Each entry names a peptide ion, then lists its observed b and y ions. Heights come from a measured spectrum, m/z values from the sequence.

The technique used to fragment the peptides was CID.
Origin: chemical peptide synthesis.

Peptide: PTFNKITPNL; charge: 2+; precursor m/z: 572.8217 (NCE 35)
199.108 <120> [b2] 246.145 <60> [y2] 343.198 <739> [y3] 346.176 <40> [b3] 400.237 <50> [y7++]
401.727 <30> [b7++] 444.245 <559> [y4] 450.253 <70> [b8++] 460.219 <130> [b4] 473.771 <50> [y8++]
507.274 <340> [b9++] 524.295 <110> [y9++] 557.329 <210> [y5] 588.314 <150> [b5] 685.424 <120> [y6]
701.398 <350> [b6] 799.467 <200> [y7] 802.446 <999> [b7] 899.499 <60> [b8] 946.536 <599> [y8]
1013.541 <30> [b9] 1047.583 <140> [y9]

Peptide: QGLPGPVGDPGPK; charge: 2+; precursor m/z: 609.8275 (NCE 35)
186.087 <20> [b2] 244.166 <10> [y2] 299.171 <380> [b3] 383.708 <20> [y8++] 398.240 <599> [y4]
453.246 <20> [b5] 460.745 <789> [y10++] 517.287 <80> [y11++] 545.798 <20> [y12++] 550.298 <110> [b6]
570.288 <120> [y6] 649.367 <40> [b7] 766.409 <70> [y8] 821.415 <350> [b9] 823.431 <50> [y9]
920.484 <999> [y10]

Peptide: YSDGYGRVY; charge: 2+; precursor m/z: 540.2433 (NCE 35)
182.081 <130> [y1] 251.103 <340> [b2] 281.150 <70> [y2] 366.130 <130> [b3] 400.172 <10> [b7++]
415.196 <50> [y7++] 423.151 <110> [b4] 437.251 <70> [y3] 449.706 <280> [b8++] 458.712 <20> [y8++]
494.272 <949> [y4] 586.214 <260> [b5] 643.236 <20> [b6] 657.336 <240> [y5] 714.357 <420> [y6]
799.337 <110> [b7] 829.384 <999> [y7] 898.405 <410> [b8] 916.416 <180> [y8]

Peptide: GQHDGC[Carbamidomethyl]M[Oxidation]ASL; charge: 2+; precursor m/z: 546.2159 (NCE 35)
186.087 <20> [b2] 219.134 <190> [y2] 290.171 <50> [y3] 323.146 <40> [b3] 437.206 <190> [y4]
438.173 <80> [b4] 480.669 <999> [b9++] 495.195 <20> [b5] 517.705 <20> [y9++] 597.237 <20> [y5]
654.259 <20> [y6] 655.225 <60> [b6] 769.286 <70> [y7] 802.261 <140> [b7] 873.298 <370> [b8]
906.344 <30> [y8] 960.330 <40> [b9]

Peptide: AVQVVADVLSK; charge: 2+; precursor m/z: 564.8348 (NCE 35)
171.113 <50> [b2] 234.145 <230> [y2] 299.171 <400> [b3] 347.229 <140> [y3] 366.219 <30> [y7++]
398.240 <390> [b4] 415.753 <20> [y8++] 446.297 <130> [y4] 479.782 <999> [y9++] 497.308 <460> [b5]
529.316 <20> [y10++] 632.361 <779> [y6] 683.372 <60> [b7] 731.430 <659> [y7] 782.441 <110> [b8]
830.498 <529> [y8] 895.525 <330> [b9] 958.557 <170> [y9] 982.557 <70> [b10]

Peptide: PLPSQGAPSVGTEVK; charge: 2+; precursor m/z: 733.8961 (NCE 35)
523.287 <20> [b5] 533.293 <30> [y5] 536.785 <20> [y11++] 580.309 <10> [b6] 628.828 <999> [y13++]
651.346 <40> [b7] 685.370 <30> [y14++] 816.446 <150> [y8] 887.483 <30> [y9] 934.499 <10> [b10]
944.505 <110> [y10] 1072.563 <20> [y11] 1159.595 <20> [y12] 1221.611 <10> [b13] 1256.648 <90> [y13]
1320.679 <10> [b14]

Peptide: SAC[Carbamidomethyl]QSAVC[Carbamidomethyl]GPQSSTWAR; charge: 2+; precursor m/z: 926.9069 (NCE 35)
319.107 <30> [b3] 432.235 <70> [y3] 447.166 <50> [b4] 466.733 <10> [y8++] 533.283 <70> [y4]
534.198 <60> [b5] 605.235 <90> [b6] 620.315 <160> [y5] 624.793 <10> [y11++] 704.303 <250> [b7]
707.347 <140> [y6] 835.406 <20> [y7] 847.872 <200> [y15++] 864.334 <240> [b8] 883.391 <50> [y16++]
932.458 <30> [y8] 989.480 <659> [y9] 1146.467 <60> [b11] 1149.511 <999> [y10] 1233.499 <60> [b12]
1248.579 <350> [y11] 1319.616 <110> [y12] 1320.531 <110> [b13] 1406.648 <100> [y13] 1421.578 <50> [b14]
1534.707 <10> [y14] 1607.658 <40> [b15] 1678.695 <50> [b16]

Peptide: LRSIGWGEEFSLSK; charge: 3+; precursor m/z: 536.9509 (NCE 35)
217.634 <10> [y4++] 234.145 <260> [y2] 235.658 <30> [b4++] 270.192 <40> [b2] 291.168 <30> [y5++]
347.229 <190> [y3] 355.690 <100> [y6++] 357.224 <559> [b3] 385.719 <270> [b7++] 420.211 <160> [y7++]
434.261 <470> [y4] 448.722 <619> [y8++] 450.240 <619> [b8++] 470.309 <190> [b4] 514.762 <759> [b9++]
527.330 <300> [b5] 570.272 <150> [y10++] 581.329 <899> [y5] 588.296 <410> [b10++] 626.814 <10> [y11++]
631.812 <200> [b11++] 670.330 <50> [y12++] 688.354 <320> [b12++] 710.372 <999> [y6] 713.409 <769> [b6]
731.870 <330> [b13++] 748.381 <70> [y13++] 770.431 <240> [b7] 839.415 <280> [y7] 896.436 <470> [y8]
899.473 <150> [b8] 1028.516 <40> [b9]

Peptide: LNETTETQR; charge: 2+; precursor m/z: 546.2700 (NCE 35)
175.119 <40> [y1] 228.134 <410> [b2] 303.178 <110> [y2] 357.177 <310> [b3] 404.225 <370> [y3]
432.707 <30> [y7++] 458.225 <160> [b4] 489.728 <170> [y8++] 533.268 <390> [y4] 559.272 <40> [b5]
634.315 <849> [y5] 688.315 <80> [b6] 735.363 <929> [y6] 789.362 <30> [b7] 864.406 <999> [y7]
917.421 <50> [b8] 978.449 <90> [y8]

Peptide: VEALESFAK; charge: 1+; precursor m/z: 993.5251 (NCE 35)
300.155 <80> [b3] 365.218 <150> [y3] 413.239 <30> [b4] 452.250 <659> [y4] 542.282 <80> [b5]
581.293 <220> [y5] 629.314 <270> [b6] 694.377 <200> [y6] 765.414 <999> [y7] 776.383 <240> [b7]
847.420 <220> [b8] 894.457 <40> [y8]

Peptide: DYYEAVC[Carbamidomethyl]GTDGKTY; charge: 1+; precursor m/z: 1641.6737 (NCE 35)
468.245 <30> [y4] 571.203 <20> [b4] 583.272 <80> [y5] 642.241 <200> [b5] 684.320 <100> [y6]
741.309 <549> [b6] 901.340 <699> [b7] 958.361 <70> [b8] 1000.440 <250> [y9] 1059.409 <190> [b9]
1071.478 <380> [y10] 1174.436 <120> [b10] 1200.520 <160> [y11] 1231.457 <70> [b11] 1359.552 <120> [b12]
1363.583 <230> [y12] 1460.600 <999> [b13] 1526.647 <789> [y13]

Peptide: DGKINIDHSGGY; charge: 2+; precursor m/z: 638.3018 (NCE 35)
182.081 <20> [y1] 239.103 <60> [y2] 296.124 <30> [y3] 301.151 <130> [b3] 318.125 <10> [y6++]
378.698 <30> [b7++] 383.156 <150> [y4] 414.235 <430> [b4] 447.227 <100> [b8++] 490.743 <150> [b9++]
519.254 <110> [b10++] 520.215 <260> [y5] 528.278 <160> [b5] 547.765 <390> [b11++] 552.278 <190> [y10++]
580.788 <999> [y11++] 641.362 <20> [b6] 748.326 <240> [y7] 756.389 <170> [b7] 862.369 <659> [y8]
893.448 <290> [b8] 975.453 <420> [y9] 980.480 <50> [b9] 1037.501 <20> [b10] 1094.522 <30> [b11]

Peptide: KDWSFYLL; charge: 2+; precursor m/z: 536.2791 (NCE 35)
244.129 <10> [b2] 245.186 <160> [y2] 408.249 <170> [y3] 414.190 <70> [b6++] 430.208 <70> [b3]
470.732 <350> [b7++] 517.241 <120> [b4] 555.318 <60> [y4] 642.350 <60> [y5] 664.309 <270> [b5]
827.372 <599> [b6] 828.429 <270> [y6] 940.456 <999> [b7] 943.456 <10> [y7]